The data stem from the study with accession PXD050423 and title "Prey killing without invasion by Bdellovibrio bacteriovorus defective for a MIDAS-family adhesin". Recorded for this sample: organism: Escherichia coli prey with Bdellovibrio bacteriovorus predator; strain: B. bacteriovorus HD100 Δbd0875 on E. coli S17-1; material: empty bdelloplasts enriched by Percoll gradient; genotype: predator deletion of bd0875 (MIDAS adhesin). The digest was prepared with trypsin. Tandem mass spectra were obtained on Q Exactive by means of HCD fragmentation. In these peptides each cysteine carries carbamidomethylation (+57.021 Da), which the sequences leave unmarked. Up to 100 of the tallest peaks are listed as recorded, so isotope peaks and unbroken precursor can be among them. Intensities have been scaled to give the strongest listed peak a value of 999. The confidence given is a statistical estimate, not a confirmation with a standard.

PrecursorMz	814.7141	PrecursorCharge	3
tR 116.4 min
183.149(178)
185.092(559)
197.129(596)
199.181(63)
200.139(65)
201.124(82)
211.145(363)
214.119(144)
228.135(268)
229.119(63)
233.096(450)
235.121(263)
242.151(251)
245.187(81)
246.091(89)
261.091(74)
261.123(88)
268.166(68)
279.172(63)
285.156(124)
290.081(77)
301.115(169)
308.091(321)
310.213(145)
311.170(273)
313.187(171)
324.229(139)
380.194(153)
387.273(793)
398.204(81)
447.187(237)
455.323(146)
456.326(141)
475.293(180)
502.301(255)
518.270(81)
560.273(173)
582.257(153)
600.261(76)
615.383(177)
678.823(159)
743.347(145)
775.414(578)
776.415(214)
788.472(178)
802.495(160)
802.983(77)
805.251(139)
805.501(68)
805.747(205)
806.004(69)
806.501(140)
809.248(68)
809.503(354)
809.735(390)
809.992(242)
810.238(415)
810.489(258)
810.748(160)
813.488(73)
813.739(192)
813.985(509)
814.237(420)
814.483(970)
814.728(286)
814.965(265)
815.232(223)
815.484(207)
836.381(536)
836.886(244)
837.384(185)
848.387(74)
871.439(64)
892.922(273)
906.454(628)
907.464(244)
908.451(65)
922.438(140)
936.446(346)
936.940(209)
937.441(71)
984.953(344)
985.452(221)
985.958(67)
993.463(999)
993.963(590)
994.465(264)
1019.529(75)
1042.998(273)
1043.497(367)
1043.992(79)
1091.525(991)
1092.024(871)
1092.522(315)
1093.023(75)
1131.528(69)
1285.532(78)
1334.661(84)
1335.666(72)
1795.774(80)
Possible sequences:
1. EMPVNSIWEGSGNIMCLDVLR with a sodium ion in place of a proton (+21.982 Da); the site is not settled	90%
Precursor neutral mass: 2441.120 Da
Assignments: 197.129 internal PV; 200.139 internal NI-CO; 201.124 internal SI; 214.119 internal VN; 228.135 internal NI; 229.119 internal LD; 233.096 a2; 261.091 b2; 285.156 internal GNI; 311.170 internal PVN; 387.273 y3; 398.204 internal PVNS; 502.301 y4; 615.383 y5; 743.347 y13^2+; 775.414 y6; 776.415 y6 M+1; 836.381 y14^2+; 836.886 y14^2+ M+1; 837.384 y14^2+ M+2; 892.922 y15^2+; 906.454 y7; 907.464 y7 M+1; 936.446 y16^2+; 936.940 y16^2+ M+1; 937.441 y16^2+ M+2; 984.953 y17-NH3^2+; 985.452 y17-NH3^2+ M+1; 985.958 y17-NH3^2+ M+2; 993.463 y17^2+; 993.963 y17^2+ M+1; 994.465 y17^2+ M+2; 1019.529 y8; 1042.998 y18^2+; 1043.497 y18^2+ M+1; 1043.992 y18^2+ M+2; 1091.525 y19^2+; 1092.024 y19^2+ M+1; 1092.522 y19^2+ M+2; 1093.023 y19^2+ M+3; 1334.661 y12; 1335.666 y12 M+1